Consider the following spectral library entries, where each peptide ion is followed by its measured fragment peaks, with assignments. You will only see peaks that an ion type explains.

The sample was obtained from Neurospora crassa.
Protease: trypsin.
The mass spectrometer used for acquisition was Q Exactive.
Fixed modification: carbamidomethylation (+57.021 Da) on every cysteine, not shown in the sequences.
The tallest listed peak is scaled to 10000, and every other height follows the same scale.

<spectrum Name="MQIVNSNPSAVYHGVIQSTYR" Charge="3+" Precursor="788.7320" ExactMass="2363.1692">
<mz>1322.6851 1223.6200 1060.5570 923.4960 866.4750 767.4030 654.3230 530.7830 373.1920 355.2000 327.2030 260.1070 256.1300 243.0810 242.1510 238.1200 232.1130 214.1570 214.1190 213.1600 212.1050 202.0830 185.1660 185.0930 184.0740 175.1200 136.0760 110.0720 104.0540</mz>
<intensity>919 2891 2881 3801 611 1366 980 926 2418 451 902 10000 905 2029 464 449 446 458 834 641 438 1117 843 591 453 2308 812 1415 5669</intensity>
<annotation>"y11" "y10" "y9" "y8" "y7" "y6" "y5" "y9++" "b3" "int. PSAV" "int. IVN" "b2" "int. PSA" "b2-NH3" "int. QI" "int. PSA-H2O" "a2" "int. QI-CO" "int. VN" "int. IV" "int. NP" "int. NS" "int. IV-CO" "int. PS" "int. NS-H2O" "y1" "imm. Y" "imm. H" "imm. M"</annotation>
</spectrum>
Posterior probability: 99%

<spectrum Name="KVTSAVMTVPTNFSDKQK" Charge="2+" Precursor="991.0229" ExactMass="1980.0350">
<mz>1395.7080 1264.6530 1163.5930 1064.5380 1046.5160 917.5110 899.5000 752.3920 717.3960 662.2770 605.3250 586.3580 568.3480 558.3610 518.2970 487.2880 469.2760 460.2210 459.2940 403.2680 359.1930 329.2190 313.1520 275.1730 260.1240 258.1450 257.1610 242.1140 228.1710 129.1030 101.1080</mz>
<intensity>2642 2028 1798 10000 1672 1068 1105 1321 1512 2568 1261 2309 599 2189 535 2273 1409 1196 1508 2364 3084 1303 1107 1328 1735 1800 1186 1561 1286 7823 545</intensity>
<annotation>"y12" "y11" "y10" "y9" "y9-H2O" "b9" "b9-H2O" "y6" "b7" "int. PTNFSD" "y5" "b6" "b6-H2O" "a6" "y4" "b5" "b5-H2O" "int. PTNF" "a5" "y3" "int. VTSA" "b3" "int. PTN" "y2" "int. TSA" "y2-NH3" "y2-H2O" "int. TSA-H2O" "b2" "y1-H2O" "a1"</annotation>
</spectrum>
Posterior probability: 99%

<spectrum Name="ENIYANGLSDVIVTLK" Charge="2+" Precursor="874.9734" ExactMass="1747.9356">
<mz>1229.7100 1158.6770 1044.6350 672.4690 573.4000 502.2320 460.3140 415.2230 391.1980 361.2450 357.1780 339.1670 329.1840 302.1360 277.1550 260.1970 249.1600 244.0930 235.1070 228.1350 227.0670 226.0830 216.0980 215.1390 207.1130 201.1230 200.1390 187.1450 183.1140 147.1130 136.0760 130.0870 129.1030 102.0560</mz>
<intensity>852 970 997 769 1117 908 2102 780 569 2266 2690 2825 516 529 806 1067 818 10000 630 1191 629 5044 966 649 661 781 644 625 748 2211 4856 702 2467 1824</intensity>
<annotation>"y12" "y11" "y10" "y6" "y5" "b4-H2O" "y4" "int. LSDV" "int. NIY" "y3" "b3" "b3-H2O" "a3" "int. SDV" "int. IY" "y2" "int. IY-CO" "b2" "int. YA" "int. NI" "b2-NH3" "b2-H2O" "a2" "int. TL" "int. YA-CO" "int. LS" "int. NI-CO" "int. TL-CO" "int. LS-H2O" "y1" "imm. Y" "y1-NH3" "y1-H2O" "a1"</annotation>
</spectrum>
Posterior probability: 99%